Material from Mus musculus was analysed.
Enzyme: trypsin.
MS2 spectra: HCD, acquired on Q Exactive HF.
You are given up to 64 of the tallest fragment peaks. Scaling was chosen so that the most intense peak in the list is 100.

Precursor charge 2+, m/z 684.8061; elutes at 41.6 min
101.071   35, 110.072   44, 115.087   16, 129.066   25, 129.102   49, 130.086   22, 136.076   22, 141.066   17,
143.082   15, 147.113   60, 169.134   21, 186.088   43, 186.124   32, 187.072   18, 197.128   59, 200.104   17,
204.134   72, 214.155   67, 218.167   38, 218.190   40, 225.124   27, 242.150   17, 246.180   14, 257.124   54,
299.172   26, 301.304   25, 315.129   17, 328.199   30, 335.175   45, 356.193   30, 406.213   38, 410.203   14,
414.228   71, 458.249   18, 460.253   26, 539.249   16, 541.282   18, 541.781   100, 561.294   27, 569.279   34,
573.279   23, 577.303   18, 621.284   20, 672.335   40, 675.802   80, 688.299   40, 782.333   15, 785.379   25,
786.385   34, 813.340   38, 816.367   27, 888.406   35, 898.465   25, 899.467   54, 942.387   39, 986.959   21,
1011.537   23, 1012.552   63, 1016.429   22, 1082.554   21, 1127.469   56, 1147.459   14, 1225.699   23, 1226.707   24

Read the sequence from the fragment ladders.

The precursor ion at m/z 684.8061 carries charge 2+, so its neutral mass is 1367.598 Da.

y series from the C-terminal end, starting value H2O + H+ (19.018):
y1 147.113: +128.095 = K
y2 204.134: +57.021 = G
y3 335.175: +131.041 = M
y4 406.213: +71.038 = A
y5 569.279: +163.066 = Y
y7 813.340: +244.061 = a gap that fits D + E (order open)
y8 942.387: +129.047 = E
y10 1127.469: +185.082 = a gap that fits A + N, or G + Q (order open)
Intact peptide (MH+) less the final y ion: 241.14 = a gap that fits L/I + Q (order open)

b ladder, starting at 1.007 for a proton, read from the N-terminus:
b2 242.150: +241.143 = a gap that fits L/I + Q (order open)
b3 299.172: +57.022 = G

From b 299.172, y 942.387 and the neutral mass: 128.05 = Q

What the steps support is {241.143}GQE{244.061}YAMGK; they leave the rest open.

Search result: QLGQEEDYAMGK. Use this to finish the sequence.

The gap of 241.143 is QL, calculated 241.143.
The gap of 244.061 is ED, calculated 244.070.
Peptide mass: 1367.603 Da (calculated).

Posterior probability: 99%
Fragment annotation: 147.113 [y1] | 204.134 [y2] | 335.175 [y3] | 406.213 [y4] | 569.279 [y5] | 813.340 [y7] | 942.387 [y8] | 1127.469 [y10] | 242.150 [b2] | 299.172 [b3] | 129.102 [y1-H2O] | 130.086 [y1-NH3] | 186.124 [y2-H2O] | 225.124 [b2-NH3] | 410.203 [b4-NH3] | 539.249 [b5-NH3] | 782.333 [b7-H2O] | 1016.429 [b9-H2O] | 101.071 [a1] | 214.155 [a2] | 675.802 [p-H2O++] | 315.129 [int(GQE)] | 136.076 [Imm-Y]